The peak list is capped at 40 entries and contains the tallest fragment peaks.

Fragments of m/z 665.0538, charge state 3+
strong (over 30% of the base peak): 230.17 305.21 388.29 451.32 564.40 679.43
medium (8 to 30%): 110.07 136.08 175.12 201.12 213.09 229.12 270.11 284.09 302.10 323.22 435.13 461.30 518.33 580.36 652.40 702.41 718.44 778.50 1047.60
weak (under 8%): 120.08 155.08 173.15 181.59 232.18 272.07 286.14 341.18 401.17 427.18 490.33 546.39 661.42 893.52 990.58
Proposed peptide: VEGDLK(+304.21)GPDVDIK(+304.21) - almost certain, 99%
PTMs: a TMTpro tag on K6 and a TMTpro tag on K13
Intensity explained: 66%
Bond coverage: 10 of 12
Neutral mass: 1992.140 Da
Residues the ladder does not order: V1-E2, L5-K6
Annotation: y1 (451.32); tag ion (305.21); y2 (564.40); y3 (679.43); a2 (201.12); GPD internal (270.11); GDLK(+304.21) internal (718.44); b2 (229.12); PD internal (213.09); K(+304.21)GPD internal (702.41); y4 (778.50); EGD-H2O internal (284.09); EGD internal (302.10); y7 (1047.60); y6 (990.58); K(+304.21)G internal (490.33); PDVD internal (427.18); y2-H2O (546.39); GP internal (155.08); b4 (401.17); y3-H2O (661.42); b3 (286.14); y5 (893.52)

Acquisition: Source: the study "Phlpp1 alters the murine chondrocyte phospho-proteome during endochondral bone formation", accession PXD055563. The biological material was derived from Mus musculus. Experimental condition: material: chondrocytes; extract: total protein (unenriched); fraction: 06. The proteins underwent trypsin digestion. What were the spectra measured on? Orbitrap Fusion Lumos.